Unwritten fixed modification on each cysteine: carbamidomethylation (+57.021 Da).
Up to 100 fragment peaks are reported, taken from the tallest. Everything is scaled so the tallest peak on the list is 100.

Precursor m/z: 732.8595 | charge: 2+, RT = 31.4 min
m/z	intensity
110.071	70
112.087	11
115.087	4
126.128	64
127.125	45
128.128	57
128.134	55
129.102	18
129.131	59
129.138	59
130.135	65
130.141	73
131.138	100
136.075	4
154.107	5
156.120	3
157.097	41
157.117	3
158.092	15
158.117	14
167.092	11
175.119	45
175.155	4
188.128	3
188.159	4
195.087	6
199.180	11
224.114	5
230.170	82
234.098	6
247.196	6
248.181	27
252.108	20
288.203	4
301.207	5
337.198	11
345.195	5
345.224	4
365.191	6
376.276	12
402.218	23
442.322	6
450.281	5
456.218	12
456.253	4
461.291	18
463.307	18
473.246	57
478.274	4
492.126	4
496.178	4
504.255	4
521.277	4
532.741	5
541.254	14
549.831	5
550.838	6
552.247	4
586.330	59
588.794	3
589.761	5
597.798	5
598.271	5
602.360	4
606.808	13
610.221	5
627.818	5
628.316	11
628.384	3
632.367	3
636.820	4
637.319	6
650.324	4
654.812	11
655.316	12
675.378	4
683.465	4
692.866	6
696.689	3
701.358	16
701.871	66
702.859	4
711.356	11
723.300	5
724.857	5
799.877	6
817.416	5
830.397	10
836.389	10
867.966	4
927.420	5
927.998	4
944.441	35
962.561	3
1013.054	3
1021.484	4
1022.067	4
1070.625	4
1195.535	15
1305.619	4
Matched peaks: y1 (175.119) | y4 (473.246) | y5 (586.330) | y6 (701.358) | y7 (830.397) | y8 (944.441) | y9++ (541.254) | y11 (1195.535) | y11++ (598.271) | y12++ (654.812) | b1 (157.097) | b5 (521.277) | y1-NH3 (158.092) | y4-NH3 (456.218) | y8-NH3 (927.420) | y9-NH3++ (532.741) | y11-NH3++ (589.761) | a1 (129.102) | internal GGH (252.108) | internal LGGH (365.191) | internal HNED (496.178) | imm. H (110.071) | imm. R-NH3 (112.087) | y12++ isotope (655.316)
Proposed peptide: (carb)-LLGGHNEDLPSNR (prob. 0.99)
Formula: C60H97N21O22
Monoisotopic mass: 1463.7117 Da
Explained intensity: 30%
Bonds covered: 9 of 12
Species: Homo sapiens
Precursor neutral mass: 1463.704 Da
Residues whose order the peaks leave open: P10-N12

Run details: The sample derives from Homo sapiens. The protease used was trypsin. Method used for fragmentation: HCD.